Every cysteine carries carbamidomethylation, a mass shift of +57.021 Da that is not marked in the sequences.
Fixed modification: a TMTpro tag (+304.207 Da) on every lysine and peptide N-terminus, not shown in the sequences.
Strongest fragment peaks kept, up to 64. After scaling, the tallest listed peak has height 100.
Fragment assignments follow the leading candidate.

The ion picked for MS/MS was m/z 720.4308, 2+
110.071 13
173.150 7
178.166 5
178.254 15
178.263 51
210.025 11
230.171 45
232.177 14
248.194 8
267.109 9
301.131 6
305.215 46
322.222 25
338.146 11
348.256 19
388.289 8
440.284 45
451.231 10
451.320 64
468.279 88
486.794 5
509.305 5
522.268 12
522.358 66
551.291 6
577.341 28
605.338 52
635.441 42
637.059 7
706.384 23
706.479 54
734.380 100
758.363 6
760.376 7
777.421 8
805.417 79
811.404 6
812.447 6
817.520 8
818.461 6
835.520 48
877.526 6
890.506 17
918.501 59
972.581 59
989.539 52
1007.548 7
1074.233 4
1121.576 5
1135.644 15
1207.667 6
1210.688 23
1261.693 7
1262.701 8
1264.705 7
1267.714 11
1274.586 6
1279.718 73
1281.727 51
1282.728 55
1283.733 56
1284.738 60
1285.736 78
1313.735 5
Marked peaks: Imm-H at 110.071, internal HE at 267.109, whole tag at 305.215, internal HEA at 338.146, a1 at 440.284, internal HEAL at 451.231, y1 at 451.320, b1 at 468.279, y6²⁺ at 486.794, y2 at 522.358, a2 at 577.341, b2 at 605.338, y3 at 635.441, a3 at 706.384, y4 at 706.479, b3 at 734.380, a4 at 777.421, b4 at 805.417, y5 at 835.520, a5 at 890.506, b5 at 918.501, y6 at 972.581, b6 at 989.539
Best hit: YHEALAK
Estimated confidence: firm
Modifications: only the fixed ones; Formula: C54[13C]14H108N12[15N]4O17; Calculated monoisotopic mass: 1438.8429 Da; Source protein: Superoxide dismutase [Mn], mitochondrial (Sod2, P09671); Protein's organism: Mus musculus

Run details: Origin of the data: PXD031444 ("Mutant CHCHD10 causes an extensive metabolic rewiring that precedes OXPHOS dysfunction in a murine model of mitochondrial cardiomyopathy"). This one is from Mus musculus. Sample details: material: heart. Digested with trypsin. Spectra from Orbitrap Fusion Lumos, fragmentation method HCD.